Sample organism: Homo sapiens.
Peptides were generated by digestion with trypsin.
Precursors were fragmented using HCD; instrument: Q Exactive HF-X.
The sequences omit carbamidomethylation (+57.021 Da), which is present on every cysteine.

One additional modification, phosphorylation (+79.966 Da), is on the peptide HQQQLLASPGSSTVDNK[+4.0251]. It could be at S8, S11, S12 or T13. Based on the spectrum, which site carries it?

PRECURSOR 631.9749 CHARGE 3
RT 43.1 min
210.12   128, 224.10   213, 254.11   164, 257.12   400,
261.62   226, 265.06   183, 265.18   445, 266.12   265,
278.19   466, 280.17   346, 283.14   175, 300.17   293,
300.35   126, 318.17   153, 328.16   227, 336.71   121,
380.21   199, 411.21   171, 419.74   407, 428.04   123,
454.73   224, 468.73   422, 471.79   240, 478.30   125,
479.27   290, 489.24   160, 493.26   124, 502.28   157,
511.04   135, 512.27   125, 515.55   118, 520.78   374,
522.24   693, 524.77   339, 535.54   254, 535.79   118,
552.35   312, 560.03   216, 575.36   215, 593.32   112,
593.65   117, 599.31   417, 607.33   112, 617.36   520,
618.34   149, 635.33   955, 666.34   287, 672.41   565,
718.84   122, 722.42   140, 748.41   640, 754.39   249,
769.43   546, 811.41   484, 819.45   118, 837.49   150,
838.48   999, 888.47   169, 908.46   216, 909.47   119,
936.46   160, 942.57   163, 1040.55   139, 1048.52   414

The site is S8, that is, HQQQLLAS[+79.9663]PGSSTVDNK[+4.0251]. S8 fits y9++ at 454.73, y7 at 754.39 and y8 at 811.41; the alternative, S11, fails to. y9++ at 454.73, y7 at 754.39 and y8 at 811.41 can be matched with the modification on S8, but not with it on S12. Compatible with y9++ at 454.73, y7 at 754.39 and y8 at 811.41: S8. Not compatible: T13.

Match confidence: 99%
Assignments:
261.62 → b4++
265.18 → y2
266.12 → b2
318.17 → b5++
380.21 → y3
454.73 → y9++
479.27 → y4
489.24 → y10-H3PO4++
493.26 → b9-H3PO4++
522.24 → b4
524.77 → y11-H3PO4++
599.31 → precursor-H3PO4+++
607.33 → a5
635.33 → b5
748.41 → b6
754.39 → y7
811.41 → y8
819.45 → b7
888.47 → b8-H3PO4
908.46 → y9
1048.52 → y11-H3PO4